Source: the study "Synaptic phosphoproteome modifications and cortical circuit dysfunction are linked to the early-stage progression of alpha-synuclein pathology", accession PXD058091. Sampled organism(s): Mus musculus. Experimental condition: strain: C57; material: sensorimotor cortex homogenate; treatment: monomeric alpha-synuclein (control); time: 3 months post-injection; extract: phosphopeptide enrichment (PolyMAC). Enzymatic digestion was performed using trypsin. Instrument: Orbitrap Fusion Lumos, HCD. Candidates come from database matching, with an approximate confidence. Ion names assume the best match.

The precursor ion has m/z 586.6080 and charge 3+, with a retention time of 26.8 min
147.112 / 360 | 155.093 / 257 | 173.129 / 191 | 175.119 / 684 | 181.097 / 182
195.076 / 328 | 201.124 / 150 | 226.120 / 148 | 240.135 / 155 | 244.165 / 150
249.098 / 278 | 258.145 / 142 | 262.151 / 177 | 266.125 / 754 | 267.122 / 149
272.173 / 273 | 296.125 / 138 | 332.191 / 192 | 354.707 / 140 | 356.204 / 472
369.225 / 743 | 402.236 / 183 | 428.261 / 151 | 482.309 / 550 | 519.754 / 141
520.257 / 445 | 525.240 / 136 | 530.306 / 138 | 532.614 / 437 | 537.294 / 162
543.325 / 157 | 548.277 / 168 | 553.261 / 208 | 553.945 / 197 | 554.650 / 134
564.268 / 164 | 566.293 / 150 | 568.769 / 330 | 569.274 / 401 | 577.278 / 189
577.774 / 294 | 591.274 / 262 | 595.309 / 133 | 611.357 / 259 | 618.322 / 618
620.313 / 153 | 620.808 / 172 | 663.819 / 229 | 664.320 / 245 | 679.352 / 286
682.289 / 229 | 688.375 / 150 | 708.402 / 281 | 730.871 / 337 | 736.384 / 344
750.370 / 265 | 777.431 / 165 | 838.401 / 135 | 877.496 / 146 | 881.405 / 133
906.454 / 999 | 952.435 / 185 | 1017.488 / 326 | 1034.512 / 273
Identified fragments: 175.119 y(1) +R, 272.173 y(2) +P, 369.225 y(3) +P, 482.309 y(4) +L, 611.357 y(5) +E, 708.402 y(6) +P, 354.707 y(6)++, 356.204 b(3) +AQR, 679.352 b(6) +PPE, 736.384 b(7) +G, 777.431 y(7)-H3PO4, 730.871 y(13)-H3PO4++, 952.435 b(9)-H3PO4, 525.240 b(10)-H3PO4++, 553.945 prec-H3PO4+++
Proposed peptides: {"AQRPPEGM[Oxidation]S[Phospho]PELPPR": "confident"}
Calculated monoisotopic mass: 1756.7968 Da | Precursor mass error: +3.1 ppm | Bond coverage: 9 of 14 | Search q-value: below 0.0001 | Protein: Serine/threonine-protein kinase LMTK3 (Lmtk3, Q5XJV6) | Order taken from the database: A1-R3, P4-E6, M8-S9